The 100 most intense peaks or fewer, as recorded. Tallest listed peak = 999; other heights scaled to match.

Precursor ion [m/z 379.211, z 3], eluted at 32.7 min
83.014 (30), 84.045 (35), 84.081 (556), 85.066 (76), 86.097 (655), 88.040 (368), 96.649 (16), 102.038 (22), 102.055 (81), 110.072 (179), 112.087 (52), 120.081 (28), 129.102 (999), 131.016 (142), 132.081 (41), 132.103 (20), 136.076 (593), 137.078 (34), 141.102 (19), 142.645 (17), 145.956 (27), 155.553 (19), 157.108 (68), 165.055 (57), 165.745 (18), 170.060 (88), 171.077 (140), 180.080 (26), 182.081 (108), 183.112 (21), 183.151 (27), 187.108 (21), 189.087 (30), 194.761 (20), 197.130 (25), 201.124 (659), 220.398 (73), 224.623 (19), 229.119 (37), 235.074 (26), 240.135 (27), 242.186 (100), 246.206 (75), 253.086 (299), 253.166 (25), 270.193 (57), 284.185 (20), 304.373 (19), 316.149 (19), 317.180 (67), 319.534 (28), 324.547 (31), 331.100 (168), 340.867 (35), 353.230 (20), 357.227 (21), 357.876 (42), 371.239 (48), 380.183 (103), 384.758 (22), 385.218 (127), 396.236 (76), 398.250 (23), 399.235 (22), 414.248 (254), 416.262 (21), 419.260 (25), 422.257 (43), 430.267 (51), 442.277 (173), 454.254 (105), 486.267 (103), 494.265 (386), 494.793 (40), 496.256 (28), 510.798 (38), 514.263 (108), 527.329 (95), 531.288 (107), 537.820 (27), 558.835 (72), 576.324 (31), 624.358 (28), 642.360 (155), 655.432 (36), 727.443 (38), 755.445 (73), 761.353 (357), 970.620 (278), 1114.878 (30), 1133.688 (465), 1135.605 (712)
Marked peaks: [(201.124, "a2+"), (86.097, "imm. L/I"), (84.081, "imm. K-NH3"), (494.265, "y4+"), (88.040, "a1+"), (253.086, "y2+"), (414.248, "int REK"), (442.277, "b7++"), (642.360, "b5+"), (385.218, "b3+"), (514.263, "b4+"), (454.254, "y7++"), (486.267, "a4+"), (527.329, "int LREK"), (102.055, "imm. E"), (396.236, "int REK-H2O"), (755.445, "b6+"), (317.180, "y3-CH4SO+"), (112.087, "imm. R-NH3"), (430.267, "y4-CH4SO+"), (422.257, "y7-CH4SO++"), (357.876, "p-CH4SO+++"), (727.443, "a6+"), (510.798, "y8++"), (229.119, "b2+"), (340.867, "y8+++"), (84.045, "imm. E-H2O"), (189.087, "y2-CH4SO+"), (496.256, "b4-H2O+"), (235.074, "y2-H2O+"), (399.235, "int LRE"), (357.227, "a3+")]
Interpretation: DLREKLKSM[Oxidation] (high)
Elemental formula: C47H86N14O16S; Bond coverage: 7 of 8; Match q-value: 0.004; Measured neutral mass: 1134.611 Da; Stretches of unproven order: S8-M9

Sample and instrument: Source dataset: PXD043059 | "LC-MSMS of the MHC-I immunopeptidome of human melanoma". The origin of the sample is Homo sapiens. The sample: extract: MHC class I immunoprecipitated peptides. Measurement was carried out with no protease digestion. Data were collected on orbitrap.